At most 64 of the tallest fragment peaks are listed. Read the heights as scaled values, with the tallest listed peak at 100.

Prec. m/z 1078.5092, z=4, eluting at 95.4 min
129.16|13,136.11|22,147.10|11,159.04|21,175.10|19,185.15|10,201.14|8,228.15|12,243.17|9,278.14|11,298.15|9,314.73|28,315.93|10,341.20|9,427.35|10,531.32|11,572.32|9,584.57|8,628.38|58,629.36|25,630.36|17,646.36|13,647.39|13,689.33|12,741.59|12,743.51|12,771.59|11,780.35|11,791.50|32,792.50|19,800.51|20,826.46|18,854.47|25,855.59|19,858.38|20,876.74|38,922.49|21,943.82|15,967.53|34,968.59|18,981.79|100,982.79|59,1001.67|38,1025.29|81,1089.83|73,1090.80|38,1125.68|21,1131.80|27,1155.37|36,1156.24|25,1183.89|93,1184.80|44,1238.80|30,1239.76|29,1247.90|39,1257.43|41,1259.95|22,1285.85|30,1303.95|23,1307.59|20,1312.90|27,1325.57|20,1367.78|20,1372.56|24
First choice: IPQDSIAEIYNQWEEQGMESPLPAEDDNAIREHLCIR with an M+1 precursor
Match probability: 0.45
Also possible: IPQDSIAEIYNQWEEQGMESPLPAEDDN(deam)AIREHLCIR [0.20]; IPQDSIAEIYNQWEEQ(deam)GMESPLPAEDDNAIREHLCIR [0.05]
Ions assigned (top candidate):
175.10 → y1
876.74 → y15^2
981.79 → y17^2
1025.29 → y18^2
1089.83 → y19^2
1155.37 → y20^2
1183.89 → y21^2
1247.90 → y22^2
1257.43 → y32^3
854.47 → b8
967.53 → b9
1372.56 → b12
1001.67 → b17^2
1131.80 → b19^2
1307.59 → b34^3
1367.78 → y24-H2O^2 or y35^3
136.11 → Imm-Y
159.04 → Imm-W
968.59 → b9 13C

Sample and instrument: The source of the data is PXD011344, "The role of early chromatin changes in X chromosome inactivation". This one is from Mus musculus. Recorded for this sample: strain: TX1072 female embryonic stem cell line or derived clone; material: embryonic stem cell nuclear extract; extract: anti-FLAG immunoprecipitation, on-bead digest. Digestion protease: trypsin. Instrument: Orbitrap Fusion; fragmentation: HCD. Fragments were measured at unit resolution, so match them within 0.5 m/z.